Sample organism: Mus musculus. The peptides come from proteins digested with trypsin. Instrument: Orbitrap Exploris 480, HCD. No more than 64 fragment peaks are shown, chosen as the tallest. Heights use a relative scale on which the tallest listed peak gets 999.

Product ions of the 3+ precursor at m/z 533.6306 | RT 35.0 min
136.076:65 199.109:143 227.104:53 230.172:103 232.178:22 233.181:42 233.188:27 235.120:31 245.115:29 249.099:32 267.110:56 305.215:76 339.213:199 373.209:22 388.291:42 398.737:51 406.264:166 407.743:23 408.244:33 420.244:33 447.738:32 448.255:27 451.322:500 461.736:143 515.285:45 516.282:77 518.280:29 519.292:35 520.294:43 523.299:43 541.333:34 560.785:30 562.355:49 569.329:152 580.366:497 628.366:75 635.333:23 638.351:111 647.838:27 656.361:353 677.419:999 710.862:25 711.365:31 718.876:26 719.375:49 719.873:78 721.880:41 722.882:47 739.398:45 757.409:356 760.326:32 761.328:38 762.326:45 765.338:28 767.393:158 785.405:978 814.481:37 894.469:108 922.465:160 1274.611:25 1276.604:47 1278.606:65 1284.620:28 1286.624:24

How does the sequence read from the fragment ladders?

Charge 3+ and m/z 533.6306 put the neutral mass of the precursor at 1597.870 Da.

Beginning at water plus a proton (19.018), read the y ions from the C-terminus:
y1 451.322: +432.304 = K(+304.21)
y2 580.366: +129.044 = E
y3 677.419: +97.053 = P
y4 814.481: +137.062 = H
Interval from the last y ion to the full peptide (MH+): 784.40 = a gap that this step does not resolve

We read the b series from the N-terminus, starting from a proton (1.007):
b1 406.264: +405.257 = T with the terminal +304.21
b2 569.329: +163.065 = Y
b3 656.361: +87.032 = S
b4 785.405: +129.044 = E
b5 922.465: +137.060 = H
What is left from the last b ion to MH+ less water: 658.40 = a gap that this step does not resolve

(+304.21)-TYSEHPEK(+304.21) matches; calculated mass 1597.860 Da.

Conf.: very high, 99%
Identified fragments: 677.419 is y3 | 785.405 is b4 | 451.322 is y1 | 580.366 is y2 | 757.409 is a4 | 656.361 is b3 | 339.213 is y3++ | 406.264 is b1 | 922.465 is b5 | 767.393 is b4-H2O | 569.329 is b2 | 199.109 is PE-CO internal | 461.736 is b5++ | 638.351 is b3-H2O | 894.469 is a5 | 305.215 is whole tag | 628.366 is a3 | 136.076 is imm(Y) | 267.110 is EH internal | 227.104 is PE internal | 398.737 is y4-H2O++ | 562.355 is y2-H2O | 814.481 is y4 | 541.333 is a2 | 249.099 is EH-H2O internal | 235.120 is HP internal | 407.743 is y4++